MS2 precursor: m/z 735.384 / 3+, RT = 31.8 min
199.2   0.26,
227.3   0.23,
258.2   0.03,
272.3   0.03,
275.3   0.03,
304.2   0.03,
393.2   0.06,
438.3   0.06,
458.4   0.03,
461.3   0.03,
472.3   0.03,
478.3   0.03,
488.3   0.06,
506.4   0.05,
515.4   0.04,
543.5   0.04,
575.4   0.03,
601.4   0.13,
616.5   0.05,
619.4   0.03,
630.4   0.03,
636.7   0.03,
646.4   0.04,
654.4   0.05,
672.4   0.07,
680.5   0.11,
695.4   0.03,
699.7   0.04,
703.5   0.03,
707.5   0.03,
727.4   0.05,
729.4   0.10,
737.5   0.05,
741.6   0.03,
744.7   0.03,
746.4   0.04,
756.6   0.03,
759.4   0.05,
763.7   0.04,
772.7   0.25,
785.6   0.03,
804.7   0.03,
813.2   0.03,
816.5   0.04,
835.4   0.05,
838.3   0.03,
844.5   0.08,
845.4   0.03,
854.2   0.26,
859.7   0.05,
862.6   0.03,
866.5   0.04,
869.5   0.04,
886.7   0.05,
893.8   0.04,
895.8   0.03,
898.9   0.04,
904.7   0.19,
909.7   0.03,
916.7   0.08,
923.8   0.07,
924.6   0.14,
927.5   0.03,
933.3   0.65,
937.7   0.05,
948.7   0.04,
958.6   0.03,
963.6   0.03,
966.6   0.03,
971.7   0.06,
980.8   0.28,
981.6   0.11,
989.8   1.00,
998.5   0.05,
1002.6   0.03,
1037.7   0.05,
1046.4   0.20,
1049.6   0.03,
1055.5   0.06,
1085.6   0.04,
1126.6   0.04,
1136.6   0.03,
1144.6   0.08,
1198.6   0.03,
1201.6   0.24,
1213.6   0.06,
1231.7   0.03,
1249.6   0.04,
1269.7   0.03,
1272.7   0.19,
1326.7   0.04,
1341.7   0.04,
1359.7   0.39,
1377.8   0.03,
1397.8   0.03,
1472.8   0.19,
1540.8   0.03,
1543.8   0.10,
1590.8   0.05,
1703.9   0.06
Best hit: ILLGTYALSAGYHDKYYQK
Confidence: secure, 99%
Next best: n/a
Modified residues: none; Calculated monoisotopic mass: 2203.1314 Da; Intensity explained: 62%; Order not fixed by the main ion series: Y12-H13, K15-Y16, Q18-K19
Peaks accounted for: a2 at 199.2; b2 at 227.3; y2-NH3 at 258.2; y2 at 275.3; y3 at 438.3; y4 or y9^2 at 601.4; y11^2 at 680.5; y5 at 729.4; y13^2 at 772.7; y6 at 844.5; y6 isotope at 845.4; y14^2 at 854.2; y15^2 at 904.7; y16^2 at 933.3; y7-H2O at 963.6; y17-H2O^2 at 980.8; y17^2 at 989.8; y18^2 at 1046.4; y8-H2O at 1126.6; y8 at 1144.6; y9 at 1201.6; y10 at 1272.7; y11-H2O at 1341.7; y11 at 1359.7; y12 at 1472.8; y13 at 1543.8

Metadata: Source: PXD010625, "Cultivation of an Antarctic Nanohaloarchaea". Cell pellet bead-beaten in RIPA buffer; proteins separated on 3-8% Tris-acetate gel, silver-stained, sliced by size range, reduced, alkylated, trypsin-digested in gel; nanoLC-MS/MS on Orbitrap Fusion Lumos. Sample conditions: run type: fraction series; organism: Candidatus Nanohaloarchaeum antarcticus with Halorubrum lacusprofundi (enrichment co-culture); material: cells (whole cell protein extract); extract: SDS-PAGE gel slice, in-gel trypsin digest; fraction: gel slice 52-95 kDa. enzyme=trypsin. For these measurements the instrument was Orbitrap Fusion Lumos. Expect fragment mass errors of up to 0.5 m/z.